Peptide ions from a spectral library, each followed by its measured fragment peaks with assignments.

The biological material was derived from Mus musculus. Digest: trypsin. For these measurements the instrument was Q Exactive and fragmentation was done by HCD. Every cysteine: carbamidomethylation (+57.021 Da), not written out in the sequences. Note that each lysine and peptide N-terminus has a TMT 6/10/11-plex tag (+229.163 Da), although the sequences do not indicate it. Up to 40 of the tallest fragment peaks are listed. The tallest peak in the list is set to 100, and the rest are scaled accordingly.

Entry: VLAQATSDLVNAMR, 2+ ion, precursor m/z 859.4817
101.071 6 Q immonium
104.053 4 M immonium
110.072 24
120.081 17
133.043 3
136.076 8
158.093 7 y1-NH3
169.134 4
173.150 6
175.119 23 y1
176.160 8
183.149 4
186.087 4 internal-NA
186.153 5
188.160 7
230.170 100 intact tag
248.181 50
289.133 3 y2-NH3
301.244 26 a1
329.239 37 b1
343.255 4
376.276 19
442.323 21 b2
473.329 10
474.213 3 y4-NH3
489.360 4
513.360 12 b3
641.419 13 b4
703.393 30 y6
712.455 8 b5
731.341 3
850.969 4 p-NH3^2
1006.499 5 y9
1015.563 15 b8
1077.533 7 y10
1205.599 5 y11
1276.632 9 y12
1389.716 13 y13
1560.819 9
1563.829 9
Match confidence: near certain, 99%

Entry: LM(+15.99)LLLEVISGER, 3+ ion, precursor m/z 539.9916
102.056 16 E immonium
158.094 15 y1-NH3
175.120 46 y1
185.166 13
199.654 7
201.125 14 internal-IS
215.141 12 internal-LE-CO
219.176 7
230.172 25 intact tag
243.136 24 internal-LE
245.651 11
248.183 11
269.127 8
287.137 7 y2-NH3
315.262 10 a1
326.149 8
342.205 7 internal-LEV
343.257 38 b1
358.735 7
361.186 20 y3
376.279 12
382.252 7
426.294 24 b2-CH4SO
431.192 14 y4-NH3
448.218 70 y4
490.294 84 b2
511.385 10
561.303 56 y5
575.383 32 a3
603.378 100 b3
652.464 28 b4-CH4SO
660.372 41 y6
688.468 9 a4
716.463 61 b4
765.550 13 b5-CH4SO
789.417 31 y7
829.548 19 b5
894.592 14 b6-CH4SO
902.502 28 y8
958.594 21 b6
Match confidence: very likely, 90%

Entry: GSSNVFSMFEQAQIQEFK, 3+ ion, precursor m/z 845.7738
101.071 7 Q immonium
104.053 13 M immonium
110.072 18
120.081 55 F immonium
136.076 7
137.133 15
171.113 7
175.119 11
181.097 9
199.108 9
222.098 11
226.119 8
230.170 100 intact tag
248.181 35
277.119 8
315.187 31
332.672 8
367.229 7
376.276 88 y1
378.177 16
447.313 23
463.307 7
489.360 14
523.344 16 y2
575.299 12 b4
588.355 18
610.376 31
652.386 10 y3
674.368 18 b5
780.445 11 y4
813.468 8
821.435 13 b6
837.033 8
890.457 13 b7-H2O
893.530 8 y5
908.468 14 b7
921.560 17
1039.508 10 b8
1086.464 9
1358.880 10
Match confidence: near certain, 99%

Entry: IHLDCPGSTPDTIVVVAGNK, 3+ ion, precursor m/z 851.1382
110.072 15 H immonium
199.144 9 internal-VV
213.087 23 internal-PD
224.103 9
230.170 100 intact tag
248.181 24
296.124 43 internal-TPD-H2O
314.135 35 internal-TPD
315.259 17 a1
343.254 36 b1
354.716 10 b4^2
376.276 37 y1
434.731 21 b5^2
456.338 9
480.313 20 b2
490.319 22 y2
511.769 20 b7^2
546.279 25 b8-H2O^2
547.340 96 y3
555.284 15 b8^2
587.797 26
593.397 13 b3
596.803 24 b9-H2O^2
605.808 11 b9^2
618.377 82 y4
708.424 51 b4
717.445 54 y5
753.366 32 b12-H2O^2
762.372 13 b12^2
816.514 37 y6
818.913 9 b13^2
840.460 11 a5
868.454 46 b5
915.583 23 y7
1022.529 16 b7
1091.548 10 b8-H2O
1109.558 13 b8
1174.589 9
1192.599 30 b9-H2O
1210.608 29 b9
Match confidence: near certain, 99%

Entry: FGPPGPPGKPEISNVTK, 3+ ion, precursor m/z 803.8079
110.072 6
120.081 9 F immonium
136.076 6
155.082 9 internal-GP
173.150 8
176.160 7
186.153 6
188.160 5
230.170 100 intact tag
248.181 7
349.244 20 a1
376.276 25 y1
377.239 32 b1
434.260 39 b2
477.324 22 y2
504.335 8
531.313 10 b3
576.392 8 y3
633.392 12
647.390 27 b9^2
667.398 15
685.387 22 b5
690.435 8 y4
705.414 8
760.438 13 b11^2
763.465 6 internal-PGPPGK
777.467 16 y5
814.495 7 y11^2
863.020 13 y12^2
890.551 10 y6
891.524 7 y13^2
918.018 6
940.058 12 y14^2
953.540 7
988.582 14 y15^2
1017.094 11 y16^2
1091.128 6
1116.647 30 y8
1120.643 5
1126.646 18
Match confidence: near certain, 99%

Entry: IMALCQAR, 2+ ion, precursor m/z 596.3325
100.113 9
101.071 5 Q immonium
110.072 59
133.043 9 C(cam) immonium
158.092 6 y1-NH3
175.119 15 y1
176.160 7
186.153 5
188.160 8
230.170 100 intact tag
248.181 53
315.259 16 a1
317.202 9
343.254 18 b1
376.276 23
430.286 21
457.297 6
473.329 10
474.295 8 b2
477.323 7
529.355 6
543.369 9
545.332 16 b3
565.370 9
616.386 6
618.378 4
658.416 11 b4
663.424 9
718.367 5 y6
762.493 4
818.447 6 b5
849.407 13 y7
962.491 5
1032.632 5
1033.637 6
1034.527 16
1034.643 7
1036.538 11
1037.536 15
1037.653 5
Match confidence: near certain, 99%